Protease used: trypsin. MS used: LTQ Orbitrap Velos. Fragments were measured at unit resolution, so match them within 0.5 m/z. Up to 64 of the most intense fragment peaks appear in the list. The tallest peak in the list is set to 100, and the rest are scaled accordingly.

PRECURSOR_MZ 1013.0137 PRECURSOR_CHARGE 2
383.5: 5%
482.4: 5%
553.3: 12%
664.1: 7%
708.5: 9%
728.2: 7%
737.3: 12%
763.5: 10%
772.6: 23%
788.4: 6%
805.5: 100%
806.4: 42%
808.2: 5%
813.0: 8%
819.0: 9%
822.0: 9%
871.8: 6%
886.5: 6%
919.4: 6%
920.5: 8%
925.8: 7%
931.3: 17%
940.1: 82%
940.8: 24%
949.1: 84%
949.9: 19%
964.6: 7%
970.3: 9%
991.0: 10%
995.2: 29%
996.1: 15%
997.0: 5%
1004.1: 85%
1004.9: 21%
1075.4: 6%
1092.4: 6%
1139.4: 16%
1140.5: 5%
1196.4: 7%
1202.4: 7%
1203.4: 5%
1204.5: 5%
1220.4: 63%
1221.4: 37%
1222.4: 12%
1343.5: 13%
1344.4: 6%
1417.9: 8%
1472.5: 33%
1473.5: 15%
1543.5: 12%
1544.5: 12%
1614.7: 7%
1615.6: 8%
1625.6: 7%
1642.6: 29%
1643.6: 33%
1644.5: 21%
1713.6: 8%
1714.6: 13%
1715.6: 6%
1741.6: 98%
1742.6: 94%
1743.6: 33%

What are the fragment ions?
1741.6 → b16
1742.6 → b16 13C
1004.1 → parent-H2O^2+
940.1 → b17^2+
1220.4 → y11
1221.4 → y11 13C
1643.6 → b15 13C
1472.5 → b13
1642.6 → b15
1139.4 → b10
1473.5 → b13 13C
1343.5 → b12
1543.5 → b14
1544.5 → b14 13C
553.3 → y5
822.0 → b15^2+
1614.7 → a15
925.8 → y17-H2O^2+
1196.4 → b11
1625.6 → b15-NH3
1202.4 → y11-H2O
788.4 → b7-NH3
919.4 → b8
1344.4 → b12 13C
1140.5 → b10 13C

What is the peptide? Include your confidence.
* RVVTYADNGYGFEAVVHK (prob. 0.99)

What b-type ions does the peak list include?
b8, b10, b11, b12, b13, b14, b15, b16 and b17.

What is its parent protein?
Cuticle protein (BEMITA_LOCUS4216, A0A9P0FZX9), residues 174 to 191; it is shared, with other genes numbering 1.